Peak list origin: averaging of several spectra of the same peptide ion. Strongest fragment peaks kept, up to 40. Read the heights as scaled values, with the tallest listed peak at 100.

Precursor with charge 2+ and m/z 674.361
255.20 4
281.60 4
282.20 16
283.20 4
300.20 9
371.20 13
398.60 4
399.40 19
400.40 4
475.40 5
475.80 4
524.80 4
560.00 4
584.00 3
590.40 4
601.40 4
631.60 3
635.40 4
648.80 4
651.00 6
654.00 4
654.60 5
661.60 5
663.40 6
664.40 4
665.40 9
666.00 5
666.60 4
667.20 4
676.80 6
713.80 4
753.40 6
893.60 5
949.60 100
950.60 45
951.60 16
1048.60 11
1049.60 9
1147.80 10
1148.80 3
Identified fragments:
590.40: y6
753.40: y7
949.60: y9
475.40: y9(2+)
1048.60: y10
524.80: y10(2+)
1147.80: y11
300.20: b3
399.40: b4
282.20: b3-18
371.20: a4
665.40: precursor-18(2+)
400.40: b4 iso1
950.60: y9 iso1
1049.60: y10 iso1
1148.80: y11 iso1
Best match: VTVVPVYADAEGK (0.90)
Modifications: none
Share of listed intensity explained: 70%
Backbone bonds with an ion: 5 of 12

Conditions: Sample origin: Danio rerio. Ions fragmented via CID. Fragment tolerance: 0.5 m/z.